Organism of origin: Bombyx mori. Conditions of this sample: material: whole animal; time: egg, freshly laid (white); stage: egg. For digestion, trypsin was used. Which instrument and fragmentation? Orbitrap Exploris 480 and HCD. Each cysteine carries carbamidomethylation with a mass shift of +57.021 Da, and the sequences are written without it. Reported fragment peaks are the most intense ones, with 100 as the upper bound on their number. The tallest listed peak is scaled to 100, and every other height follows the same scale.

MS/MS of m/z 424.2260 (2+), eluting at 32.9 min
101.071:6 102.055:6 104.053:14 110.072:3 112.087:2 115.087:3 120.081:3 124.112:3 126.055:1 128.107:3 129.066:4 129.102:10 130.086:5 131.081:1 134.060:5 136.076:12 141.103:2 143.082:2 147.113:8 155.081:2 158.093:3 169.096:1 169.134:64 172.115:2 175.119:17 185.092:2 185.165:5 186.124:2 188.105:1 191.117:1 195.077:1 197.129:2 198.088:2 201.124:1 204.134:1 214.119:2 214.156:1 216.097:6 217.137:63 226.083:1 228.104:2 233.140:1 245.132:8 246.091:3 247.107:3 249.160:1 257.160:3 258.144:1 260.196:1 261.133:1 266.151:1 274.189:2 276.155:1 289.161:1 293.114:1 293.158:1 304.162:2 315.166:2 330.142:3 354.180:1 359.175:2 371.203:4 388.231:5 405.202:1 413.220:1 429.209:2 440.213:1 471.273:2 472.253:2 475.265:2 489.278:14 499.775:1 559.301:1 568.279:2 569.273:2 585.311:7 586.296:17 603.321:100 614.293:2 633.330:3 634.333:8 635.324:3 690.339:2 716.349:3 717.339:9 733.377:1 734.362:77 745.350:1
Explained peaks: 104.053 immonium M, 112.087 immonium R-NH3, 158.093 y1-NH3, 175.119 y1, 186.124 internal NV-CO, 188.105 internal NT-CO, 198.088 internal NT-H2O, 214.119 internal NV, 216.097 internal NT, 217.137 a2, 245.132 b2, 246.091 internal MN, 257.160 y2-NH3, 274.189 y2, 293.158 y5-H2O++, 315.166 internal TNV, 330.142 internal NTN, 359.175 b3, 371.203 y3-NH3, 388.231 y3, 429.209 internal NTNV, 471.273 y4-H2O, 472.253 y4-NH3, 489.278 y4, 585.311 y5-H2O, 586.296 y5-NH3, 603.321 y5, 716.349 y6-H2O, 717.339 y6-NH3, 734.362 y6
Best candidate: IMNTNVR (50%) / LMNTNVR (50%)
Neutral mass: 846.437 Da